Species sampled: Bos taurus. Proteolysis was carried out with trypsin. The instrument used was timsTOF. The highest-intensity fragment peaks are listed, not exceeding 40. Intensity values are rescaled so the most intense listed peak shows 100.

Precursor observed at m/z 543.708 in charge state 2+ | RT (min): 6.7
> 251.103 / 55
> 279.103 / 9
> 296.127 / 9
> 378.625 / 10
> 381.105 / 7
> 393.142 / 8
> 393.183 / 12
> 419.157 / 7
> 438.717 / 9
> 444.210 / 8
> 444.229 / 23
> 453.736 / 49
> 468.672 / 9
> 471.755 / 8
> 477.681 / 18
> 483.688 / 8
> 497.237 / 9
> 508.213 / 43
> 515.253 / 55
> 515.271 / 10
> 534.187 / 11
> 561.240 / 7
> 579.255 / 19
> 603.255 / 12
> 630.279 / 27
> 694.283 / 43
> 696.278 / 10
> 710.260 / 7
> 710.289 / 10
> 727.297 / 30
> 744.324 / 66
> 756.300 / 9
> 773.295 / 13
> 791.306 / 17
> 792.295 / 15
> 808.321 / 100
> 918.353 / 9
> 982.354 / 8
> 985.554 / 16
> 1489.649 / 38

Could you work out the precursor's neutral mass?
A neutral mass of 1085.401 Da follows from (m/z − 1.00728) × 2.

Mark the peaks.
y4 at 508.213; y5 +A at 579.255; y6 +D at 694.283; y7 +N at 808.321; b2 +DY at 279.103; b3 +N at 393.142; y5-CH4SO at 515.253; y5-H2O at 561.240; y7-CH4SO at 744.324; y7-NH3 at 791.306; y8-NH3++ at 477.681; a2 at 251.103

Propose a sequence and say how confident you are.
DYNDADM(+15.99)AR
Certainty: 99%

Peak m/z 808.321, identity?
The signal at m/z 808.321 is annotated y7: the last 7 residues (NDADMAR), charge 1+.

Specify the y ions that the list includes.
y4, y5, y6 and y7.

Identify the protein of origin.
LRP chaperone MESD (MESD, Q3T0U1), residues 55 to 63.